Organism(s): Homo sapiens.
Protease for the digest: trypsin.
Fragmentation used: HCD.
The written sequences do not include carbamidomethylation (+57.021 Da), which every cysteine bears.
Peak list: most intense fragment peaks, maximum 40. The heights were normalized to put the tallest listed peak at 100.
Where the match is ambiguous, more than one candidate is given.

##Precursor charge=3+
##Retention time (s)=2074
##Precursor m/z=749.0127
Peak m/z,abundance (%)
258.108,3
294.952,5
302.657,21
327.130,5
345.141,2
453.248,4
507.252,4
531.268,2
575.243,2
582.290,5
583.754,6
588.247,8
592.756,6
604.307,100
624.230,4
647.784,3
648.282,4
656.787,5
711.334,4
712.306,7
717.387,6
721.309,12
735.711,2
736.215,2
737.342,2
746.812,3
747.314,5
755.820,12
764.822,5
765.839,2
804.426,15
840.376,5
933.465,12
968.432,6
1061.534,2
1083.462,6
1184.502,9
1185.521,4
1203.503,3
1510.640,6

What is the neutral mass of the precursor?
Mass (neutral) 2244.016 Da, computed as (m/z − 1.00728) × 3.

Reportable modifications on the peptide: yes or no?
The answer is no.

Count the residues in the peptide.
A total of 21 residues.

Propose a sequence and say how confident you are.
QGPGLEEEQDTQESLPSSTGR (prob. 0.98)

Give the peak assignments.
y6 604.307, y6++ 302.657, y8 804.426, y9 933.465, b11 1184.502, b14-H2O 1510.640, y7 717.387, b10 1083.462, b9 968.432, int QDT-H2O 327.130, b8 840.376, b6 582.290, b7 711.334, y5 507.252, b5 453.248, int EQ 258.108, y10++ 531.268, y10 1061.534, int QDT 345.141